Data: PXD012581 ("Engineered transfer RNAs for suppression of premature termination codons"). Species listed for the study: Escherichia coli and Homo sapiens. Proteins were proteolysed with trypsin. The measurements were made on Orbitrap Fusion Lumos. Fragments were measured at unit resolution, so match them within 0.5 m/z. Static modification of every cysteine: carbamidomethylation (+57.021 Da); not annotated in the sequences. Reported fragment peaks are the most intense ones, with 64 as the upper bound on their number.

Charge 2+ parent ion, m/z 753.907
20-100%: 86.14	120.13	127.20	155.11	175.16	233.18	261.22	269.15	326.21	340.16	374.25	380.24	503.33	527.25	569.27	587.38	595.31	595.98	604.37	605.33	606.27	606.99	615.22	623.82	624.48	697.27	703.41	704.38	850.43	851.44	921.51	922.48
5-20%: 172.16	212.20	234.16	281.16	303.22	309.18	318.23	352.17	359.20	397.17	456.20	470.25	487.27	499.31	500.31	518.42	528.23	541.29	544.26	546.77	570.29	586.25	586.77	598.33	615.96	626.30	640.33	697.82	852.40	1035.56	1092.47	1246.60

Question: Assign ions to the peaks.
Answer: 120.13 [imm F], 175.16 [y1], 233.18 [a2], 261.22 [b2], 303.22 [y2], 318.23 [b3], 374.25 [y3], 397.17 [b4-H2O], 503.33 [y4], 518.42 [y9^2+], 546.77 [y10^2+], 569.27 [b6-NH3], 570.29 [b6-NH3 13C], 586.25 [b6], 587.38 [y5-NH3], 595.31 [y11^2+], 604.37 [y5], 605.33 [y5 13C], 623.82 [y12^2+], 640.33 [b7-NH3], 697.27 [y13^2+], 703.41 [y6], 704.38 [y6 13C], 850.43 [y7], 851.44 [y7 13C], 921.51 [y8], 922.48 [y8 13C], 1035.56 [y9], 1092.47 [y10], 1246.60 [y12]

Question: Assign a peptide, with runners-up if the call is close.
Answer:
- IFGPGNAFVTEAKR: 0.99

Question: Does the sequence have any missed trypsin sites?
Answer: Missed cleavages: 1; C-terminal to K13.

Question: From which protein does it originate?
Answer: Histidinol dehydrogenase (hisD, Q8X8T3, Escherichia coli), residues 206 to 219.

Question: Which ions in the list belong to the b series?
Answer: b2, b3 and b6.

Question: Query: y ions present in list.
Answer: y1, y2, y3, y4, y5, y6, y7, y8, y9, y10, y11, y12 and y13.